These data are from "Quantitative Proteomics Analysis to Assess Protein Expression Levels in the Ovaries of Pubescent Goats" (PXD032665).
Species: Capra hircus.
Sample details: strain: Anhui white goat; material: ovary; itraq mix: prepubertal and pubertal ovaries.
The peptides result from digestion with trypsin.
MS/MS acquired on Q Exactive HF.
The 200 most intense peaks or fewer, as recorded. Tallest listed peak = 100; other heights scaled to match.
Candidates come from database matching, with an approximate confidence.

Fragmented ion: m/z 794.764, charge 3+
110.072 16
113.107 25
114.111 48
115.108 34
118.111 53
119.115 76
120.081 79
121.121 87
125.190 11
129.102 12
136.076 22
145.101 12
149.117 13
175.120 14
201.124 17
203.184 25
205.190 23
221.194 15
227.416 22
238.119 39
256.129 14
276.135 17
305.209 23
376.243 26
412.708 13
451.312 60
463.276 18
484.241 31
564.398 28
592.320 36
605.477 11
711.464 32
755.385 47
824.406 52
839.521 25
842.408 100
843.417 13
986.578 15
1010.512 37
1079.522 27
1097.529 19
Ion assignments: 451.31 (y1 +K(itraq8)), 564.40 (y2 +L), 711.46 (y3 +F), 839.52 (y5 +GA), 986.58 (y6 +F), 376.24 (b1 +(itraq8)-A), 463.28 (b2 +S), 592.32 (b3 +E), 755.39 (b4 +Y), 842.41 (b5 +S), 1010.51 (b7 +PA), 1097.53 (b8 +S), 824.41 (b5-H2O), 1079.52 (b8-H2O), 136.08 (imm Y), 305.21 (cleaved tag), 113.11 (tag reporter), 114.11 (tag reporter), 115.11 (tag reporter), 118.11 (tag reporter), 119.12 (tag reporter), 121.12 (tag reporter), 843.42 (b5 13C)
Best candidate: (itraq8)-ASEYSPASLDAFGAFLK(itraq8)
Confidence in the match: high, 99%
Calculated mass: 2381.2728 Da
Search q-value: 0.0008
Measured neutral mass: 2381.270 Da